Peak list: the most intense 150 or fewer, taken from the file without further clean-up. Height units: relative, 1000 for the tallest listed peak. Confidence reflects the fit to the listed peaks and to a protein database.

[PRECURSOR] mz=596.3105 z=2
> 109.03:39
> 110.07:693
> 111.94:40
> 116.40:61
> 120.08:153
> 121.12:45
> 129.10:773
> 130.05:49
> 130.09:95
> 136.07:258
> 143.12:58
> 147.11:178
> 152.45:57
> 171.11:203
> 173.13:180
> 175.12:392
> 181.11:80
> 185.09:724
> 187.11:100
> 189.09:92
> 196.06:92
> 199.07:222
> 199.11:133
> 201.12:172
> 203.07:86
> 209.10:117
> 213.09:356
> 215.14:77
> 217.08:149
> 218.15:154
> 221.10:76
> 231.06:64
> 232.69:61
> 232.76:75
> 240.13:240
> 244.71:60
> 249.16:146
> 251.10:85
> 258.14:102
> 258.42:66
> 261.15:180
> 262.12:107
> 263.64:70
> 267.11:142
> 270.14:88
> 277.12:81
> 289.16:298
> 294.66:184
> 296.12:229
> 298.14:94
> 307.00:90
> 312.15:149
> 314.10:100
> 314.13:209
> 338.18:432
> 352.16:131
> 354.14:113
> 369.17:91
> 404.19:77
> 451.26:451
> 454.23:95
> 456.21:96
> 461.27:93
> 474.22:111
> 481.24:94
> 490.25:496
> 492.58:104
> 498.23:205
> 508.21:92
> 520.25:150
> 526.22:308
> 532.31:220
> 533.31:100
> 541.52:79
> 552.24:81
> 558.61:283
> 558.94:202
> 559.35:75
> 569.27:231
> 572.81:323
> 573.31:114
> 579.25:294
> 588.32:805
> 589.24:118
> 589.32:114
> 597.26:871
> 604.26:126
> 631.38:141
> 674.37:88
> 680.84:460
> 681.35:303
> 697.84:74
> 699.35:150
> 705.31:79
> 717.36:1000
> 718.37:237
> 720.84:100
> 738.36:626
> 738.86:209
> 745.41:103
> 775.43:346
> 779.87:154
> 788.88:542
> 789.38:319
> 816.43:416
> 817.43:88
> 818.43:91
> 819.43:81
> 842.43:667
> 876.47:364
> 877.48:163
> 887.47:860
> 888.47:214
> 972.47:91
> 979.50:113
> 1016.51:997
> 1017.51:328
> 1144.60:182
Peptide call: ESVTGSVASIGGK
Estimated confidence: high
PTMs: none; Elemental formula: C49H86N14O20; Monoisotopic mass: 1190.6143 Da; Backbone bonds with an ion: 9 of 12; Source protein: SusC-like TonB-dependent receptor (Fjoh_3882, A5FD25); Protein positions: 123-135; Taxon: Flavobacterium johnsoniae; Precursor neutral mass: 1190.606 Da; Order not shown by the fragments: E1-S2, S9-I10
Fragment matches: 129.10 (y1-H2O) | 130.09 (y1-NH3) | 147.11 (y1) | 187.11 (y2-NH3) | 189.09 (a2) | 199.07 (b2-H2O) | 217.08 (b2) | 258.14 (y6-NH3++) | 261.15 (y3) | 298.14 (b3-H2O) | 456.21 (b5-H2O) | 461.27 (y5) | 474.22 (b5) | 532.31 (y6) | 533.31 (y6 isotope) | 631.38 (y7) | 775.43 (y9) | 876.47 (y10) | 877.48 (y10 isotope)
Apparently also in the isolation window: DPTNSEKEAVEHIYR (3+), giving 175.12 (y1) | 213.09 (b2) | 314.13 (b3) | 338.18 (y2) | 451.26 (y3) | 588.32 (y4) | 717.36 (y5) | 816.43 (y6) | 887.47 (y7) | 1016.51 (y8) | 1144.60 (y9)

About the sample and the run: Organism of origin: Flavobacterium johnsoniae UW101. Experimental condition: strain: UW101; material: soluble fraction; extract: SDS-PAGE gel bands, trypsin digest. The peptides result from digestion with trypsin. Mass spectrometer used: Orbitrap Fusion Lumos.